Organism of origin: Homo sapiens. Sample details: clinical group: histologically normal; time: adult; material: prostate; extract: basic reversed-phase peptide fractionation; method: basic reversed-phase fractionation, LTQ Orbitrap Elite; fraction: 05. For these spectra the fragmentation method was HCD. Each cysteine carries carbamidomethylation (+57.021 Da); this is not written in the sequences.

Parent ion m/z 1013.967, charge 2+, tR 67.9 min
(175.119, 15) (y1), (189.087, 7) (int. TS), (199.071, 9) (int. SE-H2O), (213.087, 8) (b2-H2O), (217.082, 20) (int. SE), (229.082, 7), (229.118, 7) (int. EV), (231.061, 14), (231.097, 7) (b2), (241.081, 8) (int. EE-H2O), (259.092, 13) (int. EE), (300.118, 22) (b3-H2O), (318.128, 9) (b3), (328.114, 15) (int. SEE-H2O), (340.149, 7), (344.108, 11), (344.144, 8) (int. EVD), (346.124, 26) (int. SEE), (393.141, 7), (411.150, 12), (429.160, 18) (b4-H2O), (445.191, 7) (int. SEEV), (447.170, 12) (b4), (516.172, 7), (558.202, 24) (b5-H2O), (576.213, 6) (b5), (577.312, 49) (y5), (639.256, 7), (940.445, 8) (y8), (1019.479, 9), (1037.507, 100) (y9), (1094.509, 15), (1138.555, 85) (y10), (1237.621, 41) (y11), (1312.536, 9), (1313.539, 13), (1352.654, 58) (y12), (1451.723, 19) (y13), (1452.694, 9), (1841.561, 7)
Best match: ETSEEVDVTPTFDTMGLR (confidence 0.99)
Matched intensity: 82%
Measured neutral mass: 2025.919 Da
Order not fixed by the main ion series: E1-T2, T11-D13, T14-L17